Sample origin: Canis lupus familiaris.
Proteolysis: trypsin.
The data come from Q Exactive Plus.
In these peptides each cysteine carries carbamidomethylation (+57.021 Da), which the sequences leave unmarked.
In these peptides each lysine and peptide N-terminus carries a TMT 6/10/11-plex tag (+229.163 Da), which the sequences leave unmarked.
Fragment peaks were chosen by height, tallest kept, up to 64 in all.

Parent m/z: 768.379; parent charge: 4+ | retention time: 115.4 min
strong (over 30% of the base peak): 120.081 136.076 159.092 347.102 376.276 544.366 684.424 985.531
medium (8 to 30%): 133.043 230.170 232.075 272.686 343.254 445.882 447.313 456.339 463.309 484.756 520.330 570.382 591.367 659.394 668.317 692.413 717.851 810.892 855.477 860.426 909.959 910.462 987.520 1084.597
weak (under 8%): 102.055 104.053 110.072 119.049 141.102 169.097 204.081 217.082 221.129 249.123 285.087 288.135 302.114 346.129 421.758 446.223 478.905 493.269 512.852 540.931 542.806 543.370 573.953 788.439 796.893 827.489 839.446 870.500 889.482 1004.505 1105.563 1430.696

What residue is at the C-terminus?
Lysine, symbol K.

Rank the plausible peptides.
LLNNWDVCADMVGTFTDTEDPAK, 0.99

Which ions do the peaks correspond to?
- 544.37: y3
- 159.09: Imm-W
- 376.28: y1
- 985.53: b6
- 347.10: int(CAD)
- 120.08: Imm-F
- 684.42: b4
- 230.17: cleaved tag
- 272.69: y3^2
- 447.31: y2
- 1084.60: b7
- 659.39: y4
- 133.04: Imm-C(cam)
- 570.38: b3
- 343.25: b1
- 456.34: b2
- 232.08: int(CA)
- 870.50: b5
- 104.05: Imm-M
- 217.08: int(TD)
- 1430.70: b10
- 788.44: y5
- 889.48: y6
- 1004.51: y7
- 249.12: int(TF)
- 302.11: int(WD)
- 102.06: Imm-E
- 288.14: int(MVG)
- 221.13: int(TF-28)
- 1105.56: y8
- 204.08: int(CA-28)
- 141.10: int(PA-28)
- 169.10: int(PA)

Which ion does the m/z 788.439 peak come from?
m/z 788.439 is due to y5, that is, the last 5 residues (EDPAK), charge 1+.

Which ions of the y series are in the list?
y1, y2, y3, y4, y5, y6, y7 and y8.

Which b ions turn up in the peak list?
b1, b2, b3, b4, b5, b6, b7 and b10.

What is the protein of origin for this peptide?
Plasma retinol-binding protein (A0A8C0N622), residues 241 to 263; number of other genes with the same peptide: 3.